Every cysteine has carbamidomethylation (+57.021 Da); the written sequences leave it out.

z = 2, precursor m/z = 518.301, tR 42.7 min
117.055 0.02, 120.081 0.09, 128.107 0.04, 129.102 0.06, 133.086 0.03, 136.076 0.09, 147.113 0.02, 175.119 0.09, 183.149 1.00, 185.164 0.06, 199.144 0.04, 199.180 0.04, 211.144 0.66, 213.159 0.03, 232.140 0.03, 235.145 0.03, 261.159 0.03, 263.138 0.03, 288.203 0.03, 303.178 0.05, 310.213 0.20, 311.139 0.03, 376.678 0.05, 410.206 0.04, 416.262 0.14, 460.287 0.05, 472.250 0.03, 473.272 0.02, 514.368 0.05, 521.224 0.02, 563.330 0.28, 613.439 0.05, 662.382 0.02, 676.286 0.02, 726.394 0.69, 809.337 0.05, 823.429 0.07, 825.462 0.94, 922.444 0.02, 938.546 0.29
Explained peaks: 175.119 -> y1, 232.140 -> y2, 303.178 -> y3, 416.262 -> y4, 563.330 -> y5, 726.394 -> y6, 825.462 -> y7, 938.546 -> y8, 211.144 -> b2, 310.213 -> b3, 473.272 -> b4, 183.149 -> a2, 185.164 -> internal-IV-CO, 213.159 -> internal-IV, 235.145 -> internal-VY-CO, 261.159 -> internal-FL, 263.138 -> internal-VY, 311.139 -> internal-YF, 410.206 -> internal-VYF, 120.081 -> imm(F), 136.076 -> imm(Y)
Ranked matches:
  PIVYFLAGR 0.99
PTMs: none; Formula: C51H78N12O11; Calculated mass: 1034.5913 Da; Protein: Mas-related G-protein coupled receptor member F (MRGPRF, Q96AM1); Taxon: Homo sapiens; Neutral mass: 1034.587 Da; Residues whose order the peaks leave open: none

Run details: The material is from Homo sapiens. Proteolysis: trypsin. Spectra were acquired by HCD fragmentation.